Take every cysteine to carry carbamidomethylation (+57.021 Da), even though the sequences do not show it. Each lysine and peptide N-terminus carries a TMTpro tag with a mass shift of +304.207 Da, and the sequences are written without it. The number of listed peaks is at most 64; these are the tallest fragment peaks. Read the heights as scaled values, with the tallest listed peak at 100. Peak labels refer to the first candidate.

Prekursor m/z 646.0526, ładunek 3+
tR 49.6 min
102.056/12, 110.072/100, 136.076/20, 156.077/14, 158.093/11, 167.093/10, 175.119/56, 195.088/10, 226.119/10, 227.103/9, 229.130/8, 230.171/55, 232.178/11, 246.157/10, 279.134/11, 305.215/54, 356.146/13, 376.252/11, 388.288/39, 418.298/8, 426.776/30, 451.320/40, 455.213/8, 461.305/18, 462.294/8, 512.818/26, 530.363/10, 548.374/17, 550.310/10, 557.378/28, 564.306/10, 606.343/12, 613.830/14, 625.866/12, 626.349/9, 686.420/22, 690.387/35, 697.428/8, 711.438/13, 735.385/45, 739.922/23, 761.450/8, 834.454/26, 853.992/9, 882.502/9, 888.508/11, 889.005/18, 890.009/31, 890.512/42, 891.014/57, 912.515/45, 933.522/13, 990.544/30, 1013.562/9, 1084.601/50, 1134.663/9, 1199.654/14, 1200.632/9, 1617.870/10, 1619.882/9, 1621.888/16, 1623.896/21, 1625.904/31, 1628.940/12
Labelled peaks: 175.12 = y1 | 246.16 = y2 | 557.38 = y5 | 686.42 = y6 | 912.52 = y8 | 1013.56 = y9 | 1084.60 = y10 | 426.78 = b2(2+) | 462.29 = b3(2+) | 512.82 = b4(2+) | 625.87 = b6(2+) | 690.39 = b7(2+) | 739.92 = b8(2+) | 158.09 = y1-17 | 229.13 = y2-17 | 356.15 = int. PEE | 455.21 = int. PEEV | 102.06 = immonium E | 305.22 = cleaved tag
Peptide call: KDATPEEVLVAR, high, 99%
Modifications: only the fixed ones
Molecular formula: C73[13C]14H148N18[15N]4O26
Monoisotopic mass: 1935.1286 Da
Intensity explained: 34%
Backbone bonds with an ion: 8 of 11
Precursor neutral mass: 1935.136 Da
Residues the ladder does not order: K1-D2, P5-E6, L9-V10

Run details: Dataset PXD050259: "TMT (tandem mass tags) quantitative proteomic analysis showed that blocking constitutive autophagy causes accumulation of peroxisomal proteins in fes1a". The sample comes from Arabidopsis thaliana. Conditions of this sample: material: seedlings; medium: MS solid medium. The proteins were cleaved with trypsin. Instrument and fragmentation method: Q Exactive HF, HCD.